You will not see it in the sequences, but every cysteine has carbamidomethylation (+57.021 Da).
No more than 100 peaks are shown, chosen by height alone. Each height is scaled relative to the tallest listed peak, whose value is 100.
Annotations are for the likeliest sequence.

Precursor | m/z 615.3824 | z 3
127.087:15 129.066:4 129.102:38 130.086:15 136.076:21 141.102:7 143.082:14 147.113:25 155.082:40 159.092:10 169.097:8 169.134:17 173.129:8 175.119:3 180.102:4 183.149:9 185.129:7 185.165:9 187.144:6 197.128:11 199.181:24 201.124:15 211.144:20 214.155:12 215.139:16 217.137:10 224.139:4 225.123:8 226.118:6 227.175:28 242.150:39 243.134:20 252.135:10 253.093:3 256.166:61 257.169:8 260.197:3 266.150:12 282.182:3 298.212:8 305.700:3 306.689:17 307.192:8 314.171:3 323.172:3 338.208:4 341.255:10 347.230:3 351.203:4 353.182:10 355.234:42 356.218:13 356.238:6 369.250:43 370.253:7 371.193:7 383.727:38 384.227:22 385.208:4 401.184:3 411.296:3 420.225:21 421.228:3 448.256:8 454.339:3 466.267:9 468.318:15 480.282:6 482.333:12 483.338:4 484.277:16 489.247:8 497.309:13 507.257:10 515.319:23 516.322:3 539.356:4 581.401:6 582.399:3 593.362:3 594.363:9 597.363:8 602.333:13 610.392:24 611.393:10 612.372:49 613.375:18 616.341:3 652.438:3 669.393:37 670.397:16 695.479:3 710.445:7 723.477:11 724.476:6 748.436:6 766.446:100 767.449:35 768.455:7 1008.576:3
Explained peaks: [(147.113, "y1"), (260.197, "y2"), (347.230, "y3"), (515.319, "y5"), (612.372, "y6"), (306.689, "y6(2+)"), (669.393, "y7"), (766.446, "y8"), (383.727, "y8(2+)"), (1008.576, "y10"), (143.082, "b2"), (256.166, "b3"), (369.250, "b4"), (482.333, "b5"), (610.392, "b6"), (723.477, "b7"), (129.102, "y1-H2O"), (130.086, "y1-NH3"), (201.124, "y4-NH3(2+)"), (497.309, "y5-H2O"), (594.363, "y6-H2O"), (748.436, "y8-H2O"), (593.362, "b6-NH3"), (341.255, "a4"), (454.339, "a5"), (582.399, "a6"), (695.479, "a7"), (127.087, "int PG-CO"), (141.102, "int PA-CO"), (155.082, "int PG"), (169.097, "int PA"), (183.149, "int LP-CO"), (185.129, "int AI"), (199.181, "int II-CO"), (211.144, "int LP"), (214.155, "int IQ-CO"), (215.139, "int IE-CO"), (225.123, "int IE-H2O"), (227.175, "int II"), (242.150, "int IQ"), (243.134, "int IE"), (252.135, "int PGP"), (266.150, "int PPA"), (298.212, "int AII"), (323.172, "int GPPA"), (338.208, "int IIE-H2O"), (353.182, "int PPAS"), (355.234, "int IIQ"), (356.218, "int IIE"), (411.296, "int AIII"), (420.225, "int PGPPA"), (466.267, "int PPASI"), (468.318, "int IIIQ"), (484.277, "int QIIE"), (507.257, "int PGPPAS"), (257.169, "b3 13C"), (307.192, "y6(2+) 13C"), (356.238, "int IIQ 13C"), (370.253, "b4 13C"), (384.227, "y8(2+) 13C"), (421.228, "int PGPPA 13C"), (483.338, "b5 13C"), (516.322, "y5 13C"), (611.393, "b6 13C"), (613.375, "y6 13C"), (670.397, "y7 13C"), (724.476, "b7 13C"), (767.449, "y8 13C"), (768.455, "y8 13C2")]
Match: AAIIIQIIELPGPPASIK, 0.99
Elemental formula: C87H150N20O23 | Calculated mass: 1843.1183 Da | Bond coverage: 14 of 17 | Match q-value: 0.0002 | Precursor neutral mass: 1843.125 Da | Stretches of unproven order: E9-L10, P14-A15

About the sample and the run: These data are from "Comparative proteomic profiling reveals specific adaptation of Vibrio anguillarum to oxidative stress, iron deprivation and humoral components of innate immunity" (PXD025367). Sample conditions: organism: Vibrio anguillarum. Protease: trypsin. The peptide ions were fragmented by HCD; the mass spectrometer was Q Exactive.